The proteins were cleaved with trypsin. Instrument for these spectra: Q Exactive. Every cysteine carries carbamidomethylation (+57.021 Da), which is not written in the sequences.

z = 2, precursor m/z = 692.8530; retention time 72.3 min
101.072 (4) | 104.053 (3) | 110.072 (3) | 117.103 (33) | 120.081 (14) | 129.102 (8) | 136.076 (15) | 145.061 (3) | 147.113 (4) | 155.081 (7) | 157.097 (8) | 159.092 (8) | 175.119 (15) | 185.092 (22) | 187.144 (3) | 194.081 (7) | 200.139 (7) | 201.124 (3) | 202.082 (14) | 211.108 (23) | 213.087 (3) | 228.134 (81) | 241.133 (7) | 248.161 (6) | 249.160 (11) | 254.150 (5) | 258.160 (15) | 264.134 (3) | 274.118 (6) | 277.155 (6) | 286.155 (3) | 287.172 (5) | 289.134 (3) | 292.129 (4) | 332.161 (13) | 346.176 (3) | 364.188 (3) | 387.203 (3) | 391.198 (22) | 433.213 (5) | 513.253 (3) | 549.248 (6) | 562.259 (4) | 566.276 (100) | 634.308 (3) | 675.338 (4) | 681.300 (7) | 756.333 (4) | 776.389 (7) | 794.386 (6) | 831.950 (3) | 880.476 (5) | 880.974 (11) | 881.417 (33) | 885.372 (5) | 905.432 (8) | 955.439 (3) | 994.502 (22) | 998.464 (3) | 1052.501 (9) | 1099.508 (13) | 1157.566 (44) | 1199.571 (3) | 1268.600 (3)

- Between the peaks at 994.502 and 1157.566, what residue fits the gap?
  A difference of 163.064 is observed; it matches tyrosine (Y), residue mass 163.063.

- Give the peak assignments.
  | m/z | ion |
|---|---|
| 175.119 | y1 +R |
| 566.276 | y4 +PYM |
| 681.300 | y5 +D |
| 794.386 | y6 +L |
| 881.417 | y7 +S |
| 994.502 | y8 +L |
| 1157.566 | y9 +Y |
| 228.134 | b2 +VQ |
| 391.198 | b3 +Y |
| 289.134 | y2-NH3 |
| 549.248 | y4-NH3 |
| 1268.600 | y10-NH3 |
| 634.308 | y10-H2O^2 |
| 211.108 | b2-NH3 |
| 200.139 | a2 |
| 185.092 | internal-DP-CO |
| 201.124 | internal-LS |
| 213.087 | internal-DP |
| 249.160 | internal-YL-CO |
| 264.134 | internal-QY-CO |
| 277.155 | internal-YL |
| 292.129 | internal-QY |
| 346.176 | internal-YLS-H2O |
| 364.188 | internal-YLS |
| 101.072 | imm Q |
| 104.053 | imm M |
| 136.076 | imm Y |

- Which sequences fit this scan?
  #1 VQYLSLDPYMR (confidence 0.99)